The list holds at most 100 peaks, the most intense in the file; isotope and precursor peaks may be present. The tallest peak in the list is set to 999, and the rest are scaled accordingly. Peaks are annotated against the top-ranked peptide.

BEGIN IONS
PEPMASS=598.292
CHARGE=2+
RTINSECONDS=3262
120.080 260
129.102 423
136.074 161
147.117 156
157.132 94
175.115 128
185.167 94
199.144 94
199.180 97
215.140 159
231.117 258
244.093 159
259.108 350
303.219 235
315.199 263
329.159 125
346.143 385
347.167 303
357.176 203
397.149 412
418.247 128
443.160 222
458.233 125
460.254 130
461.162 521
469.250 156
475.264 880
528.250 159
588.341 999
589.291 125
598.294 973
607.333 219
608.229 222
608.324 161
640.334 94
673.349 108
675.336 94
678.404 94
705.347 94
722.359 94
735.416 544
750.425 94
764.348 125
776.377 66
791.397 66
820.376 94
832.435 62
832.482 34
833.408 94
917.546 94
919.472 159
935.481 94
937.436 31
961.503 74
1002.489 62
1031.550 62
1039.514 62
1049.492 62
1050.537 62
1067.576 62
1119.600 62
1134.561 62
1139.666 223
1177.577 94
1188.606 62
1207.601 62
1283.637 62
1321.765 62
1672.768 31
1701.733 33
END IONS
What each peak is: 120.080 -> imm. F, 129.102 -> y1-H2O, 231.117 -> a2, 259.108 -> b2, 303.219 -> y2, 329.159 -> internal GDR, 346.143 -> b3, 418.247 -> y3, 443.160 -> b4-H2O, 458.233 -> y4-NH3, 461.162 -> b4, 469.250 -> y8^2+, 475.264 -> y4, 588.341 -> y5, 589.291 -> precursor-H2O^2+, 598.294 -> precursor^2+, 608.229 -> b5, 735.416 -> y6, 832.435 -> y7-H2O, 833.408 -> y7-NH3, 919.472 -> y8-H2O, 1049.492 -> b9
ID: [Gln->pyro-Glu]-QFSDFLGDRK (confidence 0.99)
Modifications: cyclisation to pyroglutamate on the N-terminus
Intensity explained: 57%
Bond coverage: 8 of 9
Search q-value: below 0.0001
Observed mass: 1194.569 Da
Residues whose order the peaks leave open: Q1-F2

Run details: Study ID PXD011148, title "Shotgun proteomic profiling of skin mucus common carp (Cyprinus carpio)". This one is from Cyprinus carpio. Recorded for this sample: material: skin mucus; treatment: Ichthyophthirius multifiliis exposure by cohabitation; time: 1 day post-exposure; group: exposed 1 day. Protease used: trypsin. Instrument = TripleTOF 5600.